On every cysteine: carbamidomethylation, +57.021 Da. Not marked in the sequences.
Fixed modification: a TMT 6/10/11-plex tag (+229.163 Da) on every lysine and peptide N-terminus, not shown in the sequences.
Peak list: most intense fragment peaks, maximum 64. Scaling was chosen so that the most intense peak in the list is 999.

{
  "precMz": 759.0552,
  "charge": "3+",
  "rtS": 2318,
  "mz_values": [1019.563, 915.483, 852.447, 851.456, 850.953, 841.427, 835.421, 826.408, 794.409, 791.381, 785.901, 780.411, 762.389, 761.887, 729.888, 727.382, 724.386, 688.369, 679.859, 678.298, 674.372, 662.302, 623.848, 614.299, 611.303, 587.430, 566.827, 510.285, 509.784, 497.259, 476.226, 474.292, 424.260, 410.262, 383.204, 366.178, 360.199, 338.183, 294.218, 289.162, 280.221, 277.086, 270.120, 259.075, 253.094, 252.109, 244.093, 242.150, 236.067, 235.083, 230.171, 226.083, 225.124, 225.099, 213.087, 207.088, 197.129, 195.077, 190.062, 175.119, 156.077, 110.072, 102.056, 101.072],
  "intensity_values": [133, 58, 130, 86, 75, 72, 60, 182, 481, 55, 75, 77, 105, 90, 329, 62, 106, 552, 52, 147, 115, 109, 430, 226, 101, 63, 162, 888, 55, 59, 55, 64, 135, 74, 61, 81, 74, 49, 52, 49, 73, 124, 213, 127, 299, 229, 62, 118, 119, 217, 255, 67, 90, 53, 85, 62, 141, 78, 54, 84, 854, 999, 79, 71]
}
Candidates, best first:
  KMEGDLNEM[Oxidation]EIQLNH [0.99]
Mods: oxidation on M9; Elemental formula: C90[13C]8H161N23[15N]2O32S2; Specificity: one end was not made by the enzyme
Annotation: 101.072 immonium Q, 102.056 immonium E, 110.072 immonium H, 156.077 y1, 226.083 int(NE-18), 230.171 tag ion, 242.150 int(IQ), 244.093 int(NE), 252.109 y2-18, 253.094 y2-17, 259.075 int(EM[Oxidation]-18), 270.120 y2, 277.086 int(EM[Oxidation]), 294.218 b1^2, 366.178 y3-17, 383.204 y3, 424.260 b3^2, 510.285 b5^2, 566.827 b6^2, 587.430 b1, 623.848 b7^2, 679.859 b8-17^2, 688.369 b8^2, 761.887 b9^2, 762.389 b9^2 iso1, 826.408 b10^2, 1019.563 b5

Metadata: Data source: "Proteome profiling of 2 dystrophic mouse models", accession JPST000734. The biological source of the sample is Mus musculus. Sample details: strain: C57BL/6 background; material: tibialis anterior muscle; health: mixed: healthy and Duchenne muscular dystrophy models; multiplexed genotypes: wild type, mdx, mdx52 (3 mice each); fraction: IEF fraction 43. The sample was digested using trypsin. Tandem mass spectra were obtained on Q Exactive by means of HCD fragmentation.